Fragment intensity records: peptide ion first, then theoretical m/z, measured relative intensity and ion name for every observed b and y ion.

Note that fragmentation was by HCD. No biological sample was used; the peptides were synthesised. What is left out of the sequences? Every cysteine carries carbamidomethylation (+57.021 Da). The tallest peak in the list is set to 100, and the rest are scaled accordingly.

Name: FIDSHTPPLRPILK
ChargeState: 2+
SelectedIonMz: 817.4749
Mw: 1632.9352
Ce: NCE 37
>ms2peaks
147.113 / 6 "y1"; 260.197 / 4 "y2"; 261.160 / 5 "b2"; 376.187 / 7 "b3"; 470.334 / 6 "y4";
600.278 / 8 "b5"; 701.325 / 9 "b6"; 836.572 / 10 "y7"; 933.624 / 100 "y8"; 1034.672 / 23 "y9";
1258.763 / 5 "y11"; 1373.790 / 4 "y12"

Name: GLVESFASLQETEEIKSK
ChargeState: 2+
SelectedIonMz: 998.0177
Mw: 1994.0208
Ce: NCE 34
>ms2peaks
147.113 / 16 "y1"; 171.113 / 73 "b2"; 234.145 / 58 "y2"; 270.181 / 65 "b3"; 362.240 / 62 "y3";
399.224 / 21 "b4"; 475.324 / 47 "y4"; 486.256 / 28 "b5"; 604.366 / 26 "y5"; 733.409 / 20 "y6";
755.393 / 10 "y13 2+"; 834.457 / 53 "y7"; 863.431 / 9 "y15 2+"; 963.499 / 55 "y8"; 1091.558 / 61 "y9";
1204.642 / 50 "y10"; 1291.674 / 100 "y11"; 1362.711 / 97 "y12"; 1509.780 / 36 "y13"; 1596.812 / 40 "y14";
1725.854 / 18 "y15"

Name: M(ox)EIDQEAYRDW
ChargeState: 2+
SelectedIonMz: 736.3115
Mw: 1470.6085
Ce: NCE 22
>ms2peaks
205.097 / 9 "y1"; 277.085 / 60 "b2"; 320.124 / 15 "y2"; 390.169 / 62 "b3"; 476.225 / 43 "y3";
505.196 / 20 "b4"; 576.753 / 19 "b9 2+"; 598.273 / 4 "y9 2+"; 633.255 / 13 "b5"; 634.267 / 44 "b10 2+";
639.289 / 37 "y4"; 710.326 / 44 "y5"; 762.297 / 17 "b6"; 833.335 / 15 "b7"; 839.368 / 35 "y6";
967.427 / 27 "y7"; 996.398 / 14 "b8"; 1082.454 / 100 "y8"; 1152.499 / 16 "b9"; 1195.538 / 56 "y9";
1267.526 / 9 "b10"; 1324.580 / 7 "y10"

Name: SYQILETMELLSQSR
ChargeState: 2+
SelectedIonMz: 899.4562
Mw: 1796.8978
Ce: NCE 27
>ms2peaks
175.119 / 3 "y1"; 251.103 / 16 "b2"; 262.151 / 14 "y2"; 379.161 / 68 "b3"; 390.210 / 12 "y3";
477.242 / 66 "y4"; 492.245 / 39 "b4"; 590.326 / 32 "y5"; 605.329 / 14 "b5"; 703.410 / 25 "y6";
734.372 / 10 "b6"; 832.452 / 40 "y7"; 835.420 / 8 "b7"; 963.493 / 44 "y8"; 966.460 / 3 "b8";
1064.541 / 78 "y9"; 1095.503 / 16 "b9"; 1193.583 / 100 "y10"; 1208.587 / 9 "b10"; 1306.667 / 93 "y11";
1321.671 / 3 "b11"; 1419.751 / 41 "y12"; 1547.810 / 3 "y13"

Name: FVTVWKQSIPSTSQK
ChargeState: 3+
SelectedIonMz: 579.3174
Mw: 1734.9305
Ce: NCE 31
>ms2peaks
147.113 / 4 "y1"; 247.144 / 22 "b2"; 275.171 / 3 "y2"; 324.172 / 30 "y6 2+"; 348.192 / 6 "b3";
362.203 / 6 "y3"; 445.250 / 2 "b7 2+"; 447.260 / 2 "b4"; 463.251 / 6 "y4"; 488.766 / 2 "b8 2+";
550.283 / 11 "y5"; 552.306 / 6 "y10 2+"; 633.340 / 3 "b5"; 645.346 / 10 "y11 2+"; 647.336 / 100 "y6";
694.880 / 2 "y12 2+"; 731.390 / 2 "b13 2+"; 745.404 / 27 "y13 2+"; 760.420 / 3 "y7"; 761.434 / 2 "b6";
794.938 / 2 "y14 2+"; 847.452 / 7 "y8"; 889.493 / 2 "b7"; 975.511 / 6 "y9"; 976.525 / 12 "b8";
1103.605 / 3 "y10"

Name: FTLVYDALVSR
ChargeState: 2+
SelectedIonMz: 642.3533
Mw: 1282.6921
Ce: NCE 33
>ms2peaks
175.119 / 4 "y1"; 249.123 / 22 "b2"; 262.151 / 6 "y2"; 361.219 / 6 "y3"; 362.207 / 9 "b3";
461.276 / 3 "b4"; 474.303 / 7 "y4"; 545.341 / 33 "y5"; 660.367 / 31 "y6"; 823.431 / 100 "y7";
922.499 / 53 "y8"; 923.487 / 16 "b8"; 1035.583 / 36 "y9"; 1136.631 / 5 "y10"

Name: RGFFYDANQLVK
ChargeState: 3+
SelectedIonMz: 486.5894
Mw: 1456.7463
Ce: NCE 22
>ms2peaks
147.113 / 21 "y1"; 246.181 / 8 "y2"; 301.187 / 2 "y5 2+"; 336.169 / 3 "b5 2+"; 336.706 / 6 "y6 2+";
359.265 / 5 "y3"; 361.198 / 16 "b3"; 393.682 / 4 "b6 2+"; 394.219 / 3 "y7 2+"; 429.201 / 2 "b7 2+";
475.751 / 7 "y8 2+"; 487.324 / 8 "y4"; 508.267 / 100 "b4"; 550.251 / 11 "b9 2+"; 601.367 / 28 "y5";
606.793 / 6 "b10 2+"; 671.330 / 21 "b5"; 672.404 / 29 "y6"; 786.357 / 28 "b6"; 787.431 / 45 "y7";
857.394 / 5 "b7"; 950.494 / 4 "y8"; 971.437 / 1 "b8"; 1099.496 / 6 "b9"; 1212.580 / 2 "b10"

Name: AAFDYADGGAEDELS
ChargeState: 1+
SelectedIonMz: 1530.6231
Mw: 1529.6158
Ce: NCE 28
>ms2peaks
143.081 / 10 "b2"; 290.150 / 11 "b3"; 405.177 / 71 "b4"; 463.203 / 4 "y4"; 568.240 / 92 "b5";
592.246 / 10 "y5"; 639.277 / 76 "b6"; 663.283 / 10 "y6"; 720.305 / 9 "y7"; 754.304 / 71 "b7";
777.326 / 38 "y8"; 811.326 / 32 "b8"; 868.347 / 100 "b9"; 892.353 / 33 "y9"; 939.384 / 97 "b10";
963.390 / 37 "y10"; 1068.427 / 57 "b11"; 1126.453 / 18 "y11"; 1183.454 / 53 "b12"; 1241.480 / 14 "y12";
1312.496 / 69 "b13"; 1388.549 / 6 "y13"; 1425.580 / 28 "b14"

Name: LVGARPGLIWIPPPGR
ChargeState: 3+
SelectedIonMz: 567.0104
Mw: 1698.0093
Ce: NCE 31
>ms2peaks
175.119 / 1 "y1"; 213.160 / 4 "b2"; 213.627 / 5 "y4 2+"; 262.153 / 29 "y5 2+"; 329.193 / 5 "y3";
426.246 / 13 "y4"; 439.285 / 2 "b9 2+"; 497.319 / 1 "b5"; 523.299 / 100 "y5"; 532.324 / 9 "b10 2+";
588.866 / 2 "b11 2+"; 636.383 / 6 "y6"; 637.393 / 1 "b12 2+"; 743.936 / 26 "y14 2+"; 764.478 / 8 "b8";
793.470 / 3 "y15 2+"; 822.462 / 4 "y7"; 877.562 / 31 "b9"; 1063.641 / 28 "b10"; 1176.725 / 9 "b11"

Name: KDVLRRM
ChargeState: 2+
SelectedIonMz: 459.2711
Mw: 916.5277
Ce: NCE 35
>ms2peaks
150.058 / 23 "y1"; 244.129 / 4 "b2"; 337.710 / 100 "y5 2+"; 384.746 / 12 "b6 2+"; 395.224 / 12 "y6 2+"